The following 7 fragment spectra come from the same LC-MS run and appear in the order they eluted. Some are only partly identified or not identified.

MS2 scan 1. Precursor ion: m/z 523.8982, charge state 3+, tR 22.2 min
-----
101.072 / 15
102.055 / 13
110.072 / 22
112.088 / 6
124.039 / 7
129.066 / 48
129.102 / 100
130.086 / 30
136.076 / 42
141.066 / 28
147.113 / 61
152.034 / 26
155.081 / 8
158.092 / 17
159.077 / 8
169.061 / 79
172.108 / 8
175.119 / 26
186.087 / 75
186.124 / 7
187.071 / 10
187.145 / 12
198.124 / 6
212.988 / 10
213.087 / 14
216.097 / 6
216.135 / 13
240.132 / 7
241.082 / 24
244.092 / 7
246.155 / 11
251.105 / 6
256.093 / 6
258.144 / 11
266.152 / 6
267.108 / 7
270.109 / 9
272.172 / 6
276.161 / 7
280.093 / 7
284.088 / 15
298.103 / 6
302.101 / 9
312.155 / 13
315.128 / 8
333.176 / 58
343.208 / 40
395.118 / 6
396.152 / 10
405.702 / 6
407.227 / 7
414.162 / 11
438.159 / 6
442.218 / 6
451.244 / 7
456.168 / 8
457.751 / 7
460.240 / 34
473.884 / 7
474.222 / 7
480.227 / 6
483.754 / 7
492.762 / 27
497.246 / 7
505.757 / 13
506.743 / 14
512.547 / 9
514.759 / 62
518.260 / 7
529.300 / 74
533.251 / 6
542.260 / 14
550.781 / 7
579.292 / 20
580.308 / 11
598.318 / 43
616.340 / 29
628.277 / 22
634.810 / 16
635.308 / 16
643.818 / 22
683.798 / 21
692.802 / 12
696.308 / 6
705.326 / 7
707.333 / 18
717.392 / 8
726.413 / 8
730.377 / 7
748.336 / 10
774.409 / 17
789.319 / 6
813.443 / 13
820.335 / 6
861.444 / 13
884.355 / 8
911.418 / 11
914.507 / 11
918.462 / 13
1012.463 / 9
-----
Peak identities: {"147.11": "y1", "333.18": "y3", "529.30": "y5", "696.31": "y6", "911.42": "y8", "1012.46": "y9", "506.74": "y9^2", "542.26": "y10^2", "628.28": "y12^2", "692.80": "y13^2", "186.09": "b2", "315.13": "b3", "129.10": "y1-H2O", "130.09": "y1-NH3", "258.14": "y2-H2O", "598.32": "y6-H3PO4", "726.41": "y7-H3PO4", "813.44": "y8-H3PO4", "407.23": "y8-H3PO4^2", "914.51": "y9-H3PO4", "457.75": "y9-H3PO4^2", "533.25": "y10-H2O^2", "550.78": "y11-H3PO4^2", "579.29": "y12-H3PO4^2", "643.82": "y13-H3PO4^2", "683.80": "y13-H2O^2", "169.06": "b2-NH3", "298.10": "b3-NH3", "158.09": "a2", "244.09": "int(GDA)", "101.07": "Q immonium", "102.06": "E immonium"}
Matches:
  GQEGDATSKS(ph)PVGEK: 90%
  GQEGDATS(ph)KSPVGEK: 10%
The peaks do not settle the modification site.

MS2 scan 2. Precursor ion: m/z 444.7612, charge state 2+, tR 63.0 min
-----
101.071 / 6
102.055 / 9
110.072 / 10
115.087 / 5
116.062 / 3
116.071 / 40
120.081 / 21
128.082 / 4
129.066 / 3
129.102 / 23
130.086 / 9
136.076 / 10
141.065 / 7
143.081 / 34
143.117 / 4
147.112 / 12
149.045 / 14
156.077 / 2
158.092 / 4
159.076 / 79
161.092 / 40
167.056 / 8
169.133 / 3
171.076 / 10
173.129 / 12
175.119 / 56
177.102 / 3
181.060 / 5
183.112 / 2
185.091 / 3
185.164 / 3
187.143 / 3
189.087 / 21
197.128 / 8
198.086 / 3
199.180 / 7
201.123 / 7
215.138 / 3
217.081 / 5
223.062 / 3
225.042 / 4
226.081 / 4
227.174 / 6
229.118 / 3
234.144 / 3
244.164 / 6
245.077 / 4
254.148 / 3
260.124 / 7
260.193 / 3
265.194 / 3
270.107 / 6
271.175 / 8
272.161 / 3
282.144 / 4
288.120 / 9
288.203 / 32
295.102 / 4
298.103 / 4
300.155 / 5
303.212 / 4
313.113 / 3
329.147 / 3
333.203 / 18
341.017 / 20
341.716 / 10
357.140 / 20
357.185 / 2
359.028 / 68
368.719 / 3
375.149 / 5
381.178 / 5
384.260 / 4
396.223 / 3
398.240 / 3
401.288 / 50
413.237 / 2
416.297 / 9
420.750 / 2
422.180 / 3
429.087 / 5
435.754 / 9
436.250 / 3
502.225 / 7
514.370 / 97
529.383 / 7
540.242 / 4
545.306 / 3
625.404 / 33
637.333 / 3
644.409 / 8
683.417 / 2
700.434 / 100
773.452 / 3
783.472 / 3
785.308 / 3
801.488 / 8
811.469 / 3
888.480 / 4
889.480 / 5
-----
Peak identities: {"175.12": "y1", "288.20": "y2", "401.29": "y3", "514.37": "y4", "700.43": "y6", "189.09": "b2", "260.12": "b3", "375.15": "b4", "158.09": "y1-NH3", "271.18": "y2-NH3", "384.26": "y3-NH3", "341.72": "y6-H2O^2", "171.08": "b2-H2O", "357.14": "b4-H2O", "161.09": "a2", "435.75": "prec-H2O^2", "436.25": "prec-NH3^2", "141.07": "int(SA-H2O)", "159.08": "int(SA)", "199.18": "int(II-CO)", "201.12": "int(S(fo)I-CO)", "227.17": "int(II)", "229.12": "int(S(fo)I)", "282.14": "int(AS(fo)I-H2O)", "300.16": "int(AS(fo)I)", "413.24": "int(AS(fo)II)"}
Matches:
  TSAS(fo)IILR: 65%

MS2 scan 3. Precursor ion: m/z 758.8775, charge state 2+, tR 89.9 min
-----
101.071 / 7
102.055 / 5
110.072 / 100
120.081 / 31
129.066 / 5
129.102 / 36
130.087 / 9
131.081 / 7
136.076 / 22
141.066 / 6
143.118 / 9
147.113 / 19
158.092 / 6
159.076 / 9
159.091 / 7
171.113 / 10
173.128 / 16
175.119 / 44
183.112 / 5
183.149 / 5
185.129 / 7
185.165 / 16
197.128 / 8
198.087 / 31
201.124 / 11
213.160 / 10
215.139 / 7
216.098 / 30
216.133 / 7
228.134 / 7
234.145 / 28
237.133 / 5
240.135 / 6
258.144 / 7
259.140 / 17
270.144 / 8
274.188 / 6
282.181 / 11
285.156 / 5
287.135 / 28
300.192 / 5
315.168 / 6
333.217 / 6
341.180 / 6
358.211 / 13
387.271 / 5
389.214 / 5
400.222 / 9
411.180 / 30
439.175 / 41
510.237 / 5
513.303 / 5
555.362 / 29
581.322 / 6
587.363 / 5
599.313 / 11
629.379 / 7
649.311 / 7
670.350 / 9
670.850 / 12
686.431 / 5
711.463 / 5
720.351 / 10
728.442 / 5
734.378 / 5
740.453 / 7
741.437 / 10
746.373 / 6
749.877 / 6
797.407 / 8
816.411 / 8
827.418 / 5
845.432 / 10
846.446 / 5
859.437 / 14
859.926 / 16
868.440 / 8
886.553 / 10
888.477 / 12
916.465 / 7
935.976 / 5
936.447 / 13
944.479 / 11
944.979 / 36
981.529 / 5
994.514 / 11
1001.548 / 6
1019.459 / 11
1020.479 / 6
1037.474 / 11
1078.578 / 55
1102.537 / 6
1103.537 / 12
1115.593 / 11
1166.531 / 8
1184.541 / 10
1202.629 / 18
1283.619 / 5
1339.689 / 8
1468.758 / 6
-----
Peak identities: {"147.11": "y1", "234.15": "y2", "333.22": "y3", "581.32": "y5", "797.41": "y7", "868.44": "y8", "981.53": "y9", "1078.58": "y10", "439.18": "b3", "649.31": "b5", "720.35": "b6", "1037.47": "b9", "1184.54": "b10", "1283.62": "b11", "129.10": "y1-H2O", "130.09": "y1-NH3", "216.13": "y2-H2O", "599.31": "y11-H2O^2", "1019.46": "b9-H2O", "510.24": "b9-H2O^2", "1166.53": "b10-H2O", "411.18": "a3", "749.88": "prec-H2O^2", "282.18": "int(PLA)", "102.06": "E immonium", "110.07": "H immonium", "120.08": "F immonium"}
Matches:
  (fo)-C(cam)LHPLASETFVSK: 70%

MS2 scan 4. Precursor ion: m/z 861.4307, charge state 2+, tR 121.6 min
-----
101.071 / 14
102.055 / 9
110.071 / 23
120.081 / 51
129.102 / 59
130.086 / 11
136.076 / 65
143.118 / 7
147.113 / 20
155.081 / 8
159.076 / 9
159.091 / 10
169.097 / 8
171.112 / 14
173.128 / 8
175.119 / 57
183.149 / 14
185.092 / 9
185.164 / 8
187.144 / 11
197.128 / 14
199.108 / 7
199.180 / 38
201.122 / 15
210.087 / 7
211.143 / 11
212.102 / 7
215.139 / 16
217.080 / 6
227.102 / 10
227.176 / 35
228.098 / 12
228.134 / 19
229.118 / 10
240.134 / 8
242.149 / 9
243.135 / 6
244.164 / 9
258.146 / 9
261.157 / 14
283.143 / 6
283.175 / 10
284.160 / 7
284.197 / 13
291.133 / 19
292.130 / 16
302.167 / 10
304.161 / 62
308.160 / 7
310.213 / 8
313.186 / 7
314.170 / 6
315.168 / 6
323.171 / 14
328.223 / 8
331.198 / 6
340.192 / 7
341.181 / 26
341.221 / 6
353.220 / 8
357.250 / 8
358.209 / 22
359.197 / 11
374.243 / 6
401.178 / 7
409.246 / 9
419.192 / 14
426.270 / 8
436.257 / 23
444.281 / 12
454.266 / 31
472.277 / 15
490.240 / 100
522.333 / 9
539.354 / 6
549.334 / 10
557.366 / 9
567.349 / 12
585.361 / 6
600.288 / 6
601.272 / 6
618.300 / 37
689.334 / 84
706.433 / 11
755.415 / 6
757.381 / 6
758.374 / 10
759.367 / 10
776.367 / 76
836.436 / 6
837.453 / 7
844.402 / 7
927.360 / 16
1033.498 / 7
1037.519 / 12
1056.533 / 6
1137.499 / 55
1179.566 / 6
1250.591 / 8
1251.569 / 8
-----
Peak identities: {"175.12": "y1", "304.16": "y2", "490.24": "y3", "618.30": "y4", "689.33": "y5", "776.37": "y6", "927.36": "y7", "1137.50": "y9", "1250.59": "y10", "227.18": "b2", "284.20": "b3", "472.28": "b5", "585.36": "b6", "600.29": "y4-H2O", "601.27": "y4-NH3", "353.22": "b4-H2O", "454.27": "b5-H2O", "567.35": "b6-H2O", "199.18": "a2", "444.28": "a5", "557.37": "a6", "143.12": "int(LG-CO)", "159.08": "int(SA)", "171.11": "int(LG)", "183.15": "int(IP-CO)", "187.14": "int(TI-CO)", "197.13": "int(TI-H2O)", "211.14": "int(IP)", "215.14": "int(TI)", "240.13": "int(LGS-H2O)", "258.15": "int(LGS)", "101.07": "Q immonium", "102.06": "E immonium", "159.09": "W immonium"}
Matches:
  LLGSTIPLC(triox)SAQWER: 90%

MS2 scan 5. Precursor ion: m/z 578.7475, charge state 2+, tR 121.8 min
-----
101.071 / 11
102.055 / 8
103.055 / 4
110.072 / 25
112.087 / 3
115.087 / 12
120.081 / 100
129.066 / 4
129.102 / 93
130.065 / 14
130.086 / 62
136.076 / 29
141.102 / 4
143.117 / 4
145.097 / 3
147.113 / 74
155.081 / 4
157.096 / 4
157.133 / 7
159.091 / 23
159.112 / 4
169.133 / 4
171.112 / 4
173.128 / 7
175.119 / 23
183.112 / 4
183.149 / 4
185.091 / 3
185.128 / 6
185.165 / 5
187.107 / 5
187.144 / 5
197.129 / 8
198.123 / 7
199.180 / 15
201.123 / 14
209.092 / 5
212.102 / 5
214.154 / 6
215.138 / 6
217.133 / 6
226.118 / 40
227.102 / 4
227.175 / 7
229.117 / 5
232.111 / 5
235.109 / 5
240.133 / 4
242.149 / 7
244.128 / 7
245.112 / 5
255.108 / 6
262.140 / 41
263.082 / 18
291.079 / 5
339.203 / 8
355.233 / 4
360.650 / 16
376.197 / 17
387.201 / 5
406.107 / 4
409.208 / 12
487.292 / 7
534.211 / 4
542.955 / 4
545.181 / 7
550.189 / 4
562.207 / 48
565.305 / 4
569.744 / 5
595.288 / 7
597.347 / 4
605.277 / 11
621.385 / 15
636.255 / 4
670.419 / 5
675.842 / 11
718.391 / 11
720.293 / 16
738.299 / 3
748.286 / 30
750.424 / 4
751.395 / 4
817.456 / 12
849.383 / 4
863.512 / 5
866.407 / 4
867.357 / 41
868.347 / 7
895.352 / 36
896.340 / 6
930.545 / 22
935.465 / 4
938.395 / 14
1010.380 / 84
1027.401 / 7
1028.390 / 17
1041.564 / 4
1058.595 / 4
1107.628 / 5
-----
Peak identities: {"147.11": "y1", "262.14": "y2", "409.21": "y3", "595.29": "y4", "751.40": "y5", "376.20": "y5^2", "866.41": "y6", "291.08": "b2", "406.11": "b3", "562.21": "b4", "748.29": "b5", "895.35": "b6", "1010.38": "b7", "129.10": "y1-H2O", "130.09": "y1-NH3", "244.13": "y2-H2O", "245.11": "y2-NH3", "849.38": "y6-NH3", "545.18": "b4-NH3", "263.08": "a2", "534.21": "a4", "720.29": "a5", "867.36": "a6", "569.74": "prec-H2O^2", "112.09": "R-NH3 immonium", "120.08": "F immonium", "159.09": "W immonium"}
Matches:
  C(pyrocam)FDRWFDK: 75%

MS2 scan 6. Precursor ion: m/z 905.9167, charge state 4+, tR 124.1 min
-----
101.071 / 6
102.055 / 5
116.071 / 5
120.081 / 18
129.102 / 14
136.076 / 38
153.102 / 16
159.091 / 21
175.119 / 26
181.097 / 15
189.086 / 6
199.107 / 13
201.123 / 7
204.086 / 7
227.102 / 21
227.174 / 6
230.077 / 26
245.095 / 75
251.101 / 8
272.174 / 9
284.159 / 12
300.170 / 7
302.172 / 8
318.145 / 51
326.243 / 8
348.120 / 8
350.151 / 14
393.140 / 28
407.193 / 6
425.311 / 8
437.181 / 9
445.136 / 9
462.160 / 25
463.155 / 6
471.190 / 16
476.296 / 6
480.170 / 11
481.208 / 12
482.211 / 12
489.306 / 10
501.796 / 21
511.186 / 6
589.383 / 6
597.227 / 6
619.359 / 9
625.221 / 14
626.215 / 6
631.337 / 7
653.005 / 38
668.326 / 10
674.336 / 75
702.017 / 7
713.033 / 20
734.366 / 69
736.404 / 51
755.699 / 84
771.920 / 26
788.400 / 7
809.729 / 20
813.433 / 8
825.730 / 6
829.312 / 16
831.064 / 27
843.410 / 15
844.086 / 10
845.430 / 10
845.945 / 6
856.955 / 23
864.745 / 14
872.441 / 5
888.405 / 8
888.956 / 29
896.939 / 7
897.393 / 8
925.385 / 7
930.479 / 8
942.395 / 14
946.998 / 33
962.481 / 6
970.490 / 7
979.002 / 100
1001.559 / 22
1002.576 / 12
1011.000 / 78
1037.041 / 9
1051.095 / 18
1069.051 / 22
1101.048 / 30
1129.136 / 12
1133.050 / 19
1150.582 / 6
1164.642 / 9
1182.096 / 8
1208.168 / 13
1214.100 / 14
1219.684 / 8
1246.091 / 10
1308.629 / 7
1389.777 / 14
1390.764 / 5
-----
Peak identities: {"175.12": "y1", "619.36": "y5", "1002.58": "y8", "501.80": "y8^2", "631.34": "y11^2", "736.40": "y13^2", "771.92": "y14^2", "962.48": "y17^2", "1011.00": "y18^2", "674.34": "y18^3", "1133.05": "y20^2", "755.70": "y20^3", "1246.09": "y22^2", "831.06": "y22^3", "864.75": "y23^3", "230.08": "b2", "393.14": "b3", "480.17": "b4", "829.31": "b6", "942.40": "b7", "1101.05": "y20-CH4SO^2", "1214.10": "y22-CH4SO^2", "462.16": "b4-H2O", "625.22": "b5-H2O", "284.16": "int(LST-H2O)", "302.17": "int(LST)", "437.18": "int(SYW)", "471.19": "int(PEPM(ox))", "102.06": "E immonium", "120.08": "F immonium", "136.08": "Y immonium", "159.09": "W immonium"}
Matches:
  NDYSYWLSTPEPM(ox)PMSM(diox)APISGDNIRPFISR: 60%
  NDYSYWLSTPEP(ox)MPMSM(diox)APISGDNIRPFISR: 15%
  NDYSYWLSTPEPM(ox)PM(diox)SMAPISGDNIRPFISR: 10%
The peaks do not settle the modification site.

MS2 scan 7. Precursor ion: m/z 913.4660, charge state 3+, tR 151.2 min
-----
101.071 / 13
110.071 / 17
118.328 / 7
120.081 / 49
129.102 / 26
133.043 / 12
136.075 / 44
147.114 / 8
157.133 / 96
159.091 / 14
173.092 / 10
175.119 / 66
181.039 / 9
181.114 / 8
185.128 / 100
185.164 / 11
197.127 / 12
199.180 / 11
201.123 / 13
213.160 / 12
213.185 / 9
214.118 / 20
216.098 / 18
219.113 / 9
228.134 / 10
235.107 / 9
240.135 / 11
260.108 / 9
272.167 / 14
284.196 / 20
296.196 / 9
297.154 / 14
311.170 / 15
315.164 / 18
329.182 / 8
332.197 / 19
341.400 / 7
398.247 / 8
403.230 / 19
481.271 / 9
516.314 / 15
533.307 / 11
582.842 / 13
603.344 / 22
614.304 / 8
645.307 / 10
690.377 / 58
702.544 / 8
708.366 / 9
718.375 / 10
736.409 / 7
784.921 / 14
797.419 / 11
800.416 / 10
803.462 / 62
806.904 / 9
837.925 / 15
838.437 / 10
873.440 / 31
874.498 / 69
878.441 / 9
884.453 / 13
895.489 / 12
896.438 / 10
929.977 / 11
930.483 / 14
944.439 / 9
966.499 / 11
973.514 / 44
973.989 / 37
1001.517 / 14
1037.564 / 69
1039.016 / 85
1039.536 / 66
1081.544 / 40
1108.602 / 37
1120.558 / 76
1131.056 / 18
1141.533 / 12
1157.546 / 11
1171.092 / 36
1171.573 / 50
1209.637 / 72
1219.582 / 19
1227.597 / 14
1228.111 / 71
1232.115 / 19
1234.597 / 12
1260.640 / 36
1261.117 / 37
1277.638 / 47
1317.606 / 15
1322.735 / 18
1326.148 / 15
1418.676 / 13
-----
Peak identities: none
Matches: no peptide assigned

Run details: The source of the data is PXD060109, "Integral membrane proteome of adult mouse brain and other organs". Sample: Mus musculus. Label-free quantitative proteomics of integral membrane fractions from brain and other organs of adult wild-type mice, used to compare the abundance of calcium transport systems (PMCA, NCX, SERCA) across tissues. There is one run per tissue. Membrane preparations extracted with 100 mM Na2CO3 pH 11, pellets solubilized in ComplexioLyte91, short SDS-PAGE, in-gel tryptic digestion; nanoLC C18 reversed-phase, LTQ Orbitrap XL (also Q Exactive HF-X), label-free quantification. Digestion enzyme: trypsin.